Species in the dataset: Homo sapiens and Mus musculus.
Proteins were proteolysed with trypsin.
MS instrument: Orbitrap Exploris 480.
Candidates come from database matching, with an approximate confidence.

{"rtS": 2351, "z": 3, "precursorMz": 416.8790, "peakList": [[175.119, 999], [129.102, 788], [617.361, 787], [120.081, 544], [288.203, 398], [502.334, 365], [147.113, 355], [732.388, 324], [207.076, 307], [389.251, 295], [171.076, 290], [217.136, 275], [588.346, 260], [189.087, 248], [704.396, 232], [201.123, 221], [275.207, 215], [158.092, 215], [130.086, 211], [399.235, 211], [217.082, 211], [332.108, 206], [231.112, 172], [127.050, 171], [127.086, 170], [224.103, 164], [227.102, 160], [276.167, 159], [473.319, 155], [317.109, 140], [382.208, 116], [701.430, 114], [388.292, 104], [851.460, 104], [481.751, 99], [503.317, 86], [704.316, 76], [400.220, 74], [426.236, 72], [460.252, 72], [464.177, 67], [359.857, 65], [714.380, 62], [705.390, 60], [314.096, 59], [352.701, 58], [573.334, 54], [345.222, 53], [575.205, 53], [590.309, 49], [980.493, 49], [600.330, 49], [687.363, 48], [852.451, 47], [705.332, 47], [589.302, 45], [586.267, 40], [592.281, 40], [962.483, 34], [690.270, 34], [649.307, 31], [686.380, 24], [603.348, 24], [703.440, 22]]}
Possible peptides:
  NGPEFSNDIKK (99%)
Modifications: none
Theoretical neutral mass: 1247.6146 Da
Precursor mass error: +0.4 ppm
Bonds covered: 9 of 10
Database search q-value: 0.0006
Source protein: Transducin-like enhancer protein 1 (TLE1, Q04724)
Position in protein: 216-226
Precursor neutral mass: 1247.615 Da
Order not shown by the fragments: N1-G2
Annotated peaks:
120.081	F immonium
129.102	y1-18
130.086	y1-17
147.113	y1
275.207	y2
317.109	int(SND)
352.701	y6^2+
359.857	y9^3+
388.292	y3
426.236	y7^2+
464.177	int(FSND)
481.751	y8-18^2+
503.317	y4
600.330	y5-17
617.361	y5
686.380	y6-18
687.363	y6-17
690.270	int(PEFSND)
704.396	y6
851.460	y7
962.483	y8-18
980.493	y8
Likely co-fragmented peptide: TDDLITR, charge 2, m/z 417.22; its peaks: y1 175.119, b2 217.082, y2 276.167, b3 332.108, y3 389.251, y4 502.334, y6 732.388